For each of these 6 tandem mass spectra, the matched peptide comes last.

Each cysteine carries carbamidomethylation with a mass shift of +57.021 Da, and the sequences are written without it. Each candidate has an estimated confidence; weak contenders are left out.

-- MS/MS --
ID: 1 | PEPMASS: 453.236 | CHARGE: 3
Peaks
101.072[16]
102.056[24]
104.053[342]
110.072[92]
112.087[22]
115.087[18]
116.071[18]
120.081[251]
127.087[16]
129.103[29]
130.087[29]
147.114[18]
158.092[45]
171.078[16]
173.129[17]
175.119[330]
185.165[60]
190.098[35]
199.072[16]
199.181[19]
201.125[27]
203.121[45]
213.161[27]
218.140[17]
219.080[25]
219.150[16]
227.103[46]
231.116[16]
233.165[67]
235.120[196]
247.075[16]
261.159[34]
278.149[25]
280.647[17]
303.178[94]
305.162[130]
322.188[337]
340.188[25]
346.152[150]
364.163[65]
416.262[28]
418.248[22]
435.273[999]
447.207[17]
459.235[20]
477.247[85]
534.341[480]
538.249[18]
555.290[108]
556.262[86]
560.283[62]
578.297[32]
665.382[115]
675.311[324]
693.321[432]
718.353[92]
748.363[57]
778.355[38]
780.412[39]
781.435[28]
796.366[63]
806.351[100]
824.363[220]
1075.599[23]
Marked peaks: 175.12 [y1], 322.19 [y2], 435.27 [y3], 218.14 [y3 2+], 534.34 [y4], 665.38 [y5], 780.41 [y6], 235.12 [b2], 364.16 [b3], 477.25 [b4], 578.30 [b5], 693.32 [b6], 824.36 [b7], 158.09 [y1-NH3], 305.16 [y2-NH3], 418.25 [y3-NH3], 346.15 [b3-H2O], 459.24 [b4-H2O], 560.28 [b5-H2O], 280.65 [b5-H2O 2+], 675.31 [b6-H2O], 806.35 [b7-H2O], 796.37 [a7], 185.17 [internal VI-CO], 203.12 [internal MV-CO], 213.16 [internal VI], 219.08 [internal DM-CO], 227.10 [internal PE], 231.12 [internal MV], 233.17 [internal IF-CO], 247.08 [internal DM], 261.16 [internal IF], 340.19 [internal PEL], 556.26 [internal PELTD], 102.06 [immonium E], 104.05 [immonium M], 110.07 [immonium H], 112.09 [immonium R-NH3], 120.08 [immonium F]
Proposed peptide: HPELTDMVIFR, 0.99

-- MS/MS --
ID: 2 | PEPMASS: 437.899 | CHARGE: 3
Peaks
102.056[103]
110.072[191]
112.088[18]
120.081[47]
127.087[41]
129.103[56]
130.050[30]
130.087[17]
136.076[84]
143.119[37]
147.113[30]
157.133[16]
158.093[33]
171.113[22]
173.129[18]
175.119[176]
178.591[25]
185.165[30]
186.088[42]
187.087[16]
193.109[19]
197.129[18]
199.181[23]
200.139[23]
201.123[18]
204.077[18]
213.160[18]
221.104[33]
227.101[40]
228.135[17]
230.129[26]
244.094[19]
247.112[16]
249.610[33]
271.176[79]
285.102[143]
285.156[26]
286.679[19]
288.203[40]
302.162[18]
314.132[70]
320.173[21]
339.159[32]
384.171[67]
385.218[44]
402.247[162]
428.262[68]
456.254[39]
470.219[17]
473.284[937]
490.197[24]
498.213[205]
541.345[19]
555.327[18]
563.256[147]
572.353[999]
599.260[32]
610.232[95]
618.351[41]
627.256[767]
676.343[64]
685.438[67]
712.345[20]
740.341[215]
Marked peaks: 175.12 [y1], 288.20 [y2], 402.25 [y3], 473.28 [y4], 572.35 [y5], 286.68 [y5 2+], 685.44 [y6], 285.10 [b2], 384.17 [b3], 498.21 [b4], 249.61 [b4 2+], 627.26 [b5], 314.13 [b5 2+], 740.34 [b6], 158.09 [y1-NH3], 271.18 [y2-NH3], 385.22 [y3-NH3], 456.25 [y4-NH3], 555.33 [y5-NH3], 221.10 [b2-CH4SO], 320.17 [b3-CH4SO], 563.26 [b5-CH4SO], 610.23 [b5-NH3], 676.34 [b6-CH4SO], 470.22 [a4], 599.26 [a5], 712.35 [a6], 143.12 [internal VA-CO], 171.11 [internal VA], 185.17 [internal LV-CO], 186.09 [internal AN], 200.14 [internal NL-CO], 213.16 [internal LV], 228.14 [internal NL], 244.09 [internal NE], 247.11 [internal M(+15.99)V], 285.16 [internal VAN], 490.20 [internal M(+15.99)VNE], 102.06 [immonium E], 110.07 [immonium H], 112.09 [immonium R-NH3]
Proposed peptide: HM(+15.99)VNELVANLR, 0.99
From protein: Triosephosphate isomerase (tpiA, Q9Z6B9)
Protein positions: 17-27

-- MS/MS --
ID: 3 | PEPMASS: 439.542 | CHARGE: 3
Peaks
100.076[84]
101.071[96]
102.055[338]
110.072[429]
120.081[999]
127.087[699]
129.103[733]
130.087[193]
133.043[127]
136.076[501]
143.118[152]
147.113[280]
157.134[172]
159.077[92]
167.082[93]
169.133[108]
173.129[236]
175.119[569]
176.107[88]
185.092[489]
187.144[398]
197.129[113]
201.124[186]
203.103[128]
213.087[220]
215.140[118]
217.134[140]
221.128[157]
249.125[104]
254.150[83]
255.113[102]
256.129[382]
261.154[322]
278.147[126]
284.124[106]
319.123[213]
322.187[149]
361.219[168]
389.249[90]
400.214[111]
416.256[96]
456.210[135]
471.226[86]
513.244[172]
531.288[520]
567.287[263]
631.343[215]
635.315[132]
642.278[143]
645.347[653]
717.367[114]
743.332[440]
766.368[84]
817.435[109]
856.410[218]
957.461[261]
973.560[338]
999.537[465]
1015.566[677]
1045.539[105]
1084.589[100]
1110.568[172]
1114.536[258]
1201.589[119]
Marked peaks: 147.11 [y1], 261.15 [y2], 513.24 [y4], 642.28 [y5], 743.33 [y6], 856.41 [y7], 957.46 [y8], 1201.59 [y10], 213.09 [b2], 471.23 [b8 2+], 129.10 [y1-H2O], 130.09 [y1-NH3], 185.09 [a2], 102.06 [immonium E], 110.07 [immonium H], 120.08 [immonium F]
Proposed peptide: DPFTLTEHDNK, 0.99
From protein: Acetylornithine deacetylase (argE, A0ABD0BNF1)
Protein positions: 94-104

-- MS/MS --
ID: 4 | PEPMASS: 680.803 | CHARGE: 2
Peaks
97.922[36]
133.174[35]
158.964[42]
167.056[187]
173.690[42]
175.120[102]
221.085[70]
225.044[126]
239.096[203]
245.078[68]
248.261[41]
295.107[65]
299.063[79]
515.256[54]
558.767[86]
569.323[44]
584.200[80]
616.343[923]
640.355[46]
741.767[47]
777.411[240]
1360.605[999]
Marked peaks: 175.12 [y1], 569.32 [y5], 640.36 [y6], 777.41 [y7], 515.26 [y9 2+], 558.77 [y10 2+], 245.08 [b2], 584.20 [b5], 1360.61 [parent]
Proposed peptide: DESHDHAISGHR, 0.99

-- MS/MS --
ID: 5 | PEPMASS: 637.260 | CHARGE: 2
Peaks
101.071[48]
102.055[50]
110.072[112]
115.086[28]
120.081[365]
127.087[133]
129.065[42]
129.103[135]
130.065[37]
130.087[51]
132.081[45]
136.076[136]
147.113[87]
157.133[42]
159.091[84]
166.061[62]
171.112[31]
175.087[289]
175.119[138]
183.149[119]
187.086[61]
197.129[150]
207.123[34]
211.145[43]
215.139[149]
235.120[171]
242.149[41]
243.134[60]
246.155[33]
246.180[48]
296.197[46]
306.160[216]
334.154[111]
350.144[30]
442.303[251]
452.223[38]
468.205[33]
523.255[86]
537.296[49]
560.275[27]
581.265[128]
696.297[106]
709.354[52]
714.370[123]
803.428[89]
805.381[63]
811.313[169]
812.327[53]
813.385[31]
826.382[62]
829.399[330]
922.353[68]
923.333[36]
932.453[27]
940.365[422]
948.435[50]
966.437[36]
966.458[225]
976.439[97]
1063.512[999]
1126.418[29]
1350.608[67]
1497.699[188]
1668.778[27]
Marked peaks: 175.12 [y1], 811.31 [y6], 940.37 [y7], 334.15 [b2], 922.35 [y7-H2O], 923.33 [y7-NH3], 306.16 [a2], 102.06 [immonium E], 120.08 [immonium F], 136.08 [immonium Y], 159.09 [immonium W]
Proposed peptide: FWENDEYDR, 0.90

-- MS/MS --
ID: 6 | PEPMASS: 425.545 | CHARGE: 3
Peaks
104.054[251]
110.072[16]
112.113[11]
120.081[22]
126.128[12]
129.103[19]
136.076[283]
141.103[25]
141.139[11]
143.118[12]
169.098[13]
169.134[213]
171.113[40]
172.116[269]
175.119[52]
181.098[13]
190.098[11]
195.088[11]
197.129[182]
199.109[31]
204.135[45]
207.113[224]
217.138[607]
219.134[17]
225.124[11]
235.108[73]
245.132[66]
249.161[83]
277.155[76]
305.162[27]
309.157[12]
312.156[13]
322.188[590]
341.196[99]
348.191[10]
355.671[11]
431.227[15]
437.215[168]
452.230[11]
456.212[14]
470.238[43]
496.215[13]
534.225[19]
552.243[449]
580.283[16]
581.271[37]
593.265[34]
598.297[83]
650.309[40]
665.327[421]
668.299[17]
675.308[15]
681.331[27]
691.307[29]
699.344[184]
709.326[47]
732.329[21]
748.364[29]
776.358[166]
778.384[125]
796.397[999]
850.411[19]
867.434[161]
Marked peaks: 204.14 [y2], 341.20 [y3], 470.24 [y4], 598.30 [y5], 699.34 [y6], 796.40 [y7], 867.43 [y8], 245.13 [b2], 129.10 [y1-H2O], 452.23 [y4-H2O], 580.28 [y5-H2O], 581.27 [y5-NH3], 681.33 [y6-H2O], 778.38 [y7-H2O], 850.41 [y8-NH3], 217.14 [a2], 141.10 [internal AP-CO], 169.10 [internal AP], 171.11 [internal PT-CO], 181.10 [internal PT-H2O], 195.09 [internal HG], 199.11 [internal PT], 207.11 [internal YA-CO], 235.11 [internal YA], 249.16 [internal IY-CO], 277.16 [internal IY], 348.19 [internal IYA], 456.21 [internal PTQE], 496.22 [internal TQEH], 593.27 [internal PTQEH], 104.05 [immonium M], 110.07 [immonium H], 136.08 [immonium Y]
Proposed peptide: MIYAPTQEHGK, 0.99

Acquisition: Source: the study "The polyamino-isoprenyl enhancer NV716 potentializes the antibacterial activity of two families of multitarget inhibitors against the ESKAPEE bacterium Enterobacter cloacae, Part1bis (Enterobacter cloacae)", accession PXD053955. The sample analysed here came from Enterobacter cloacae. Protease used: trypsin. MS instrument: Q Exactive Plus. Multiply charged fragments may be listed at their singly charged m/z, since the data were charge-deconvoluted.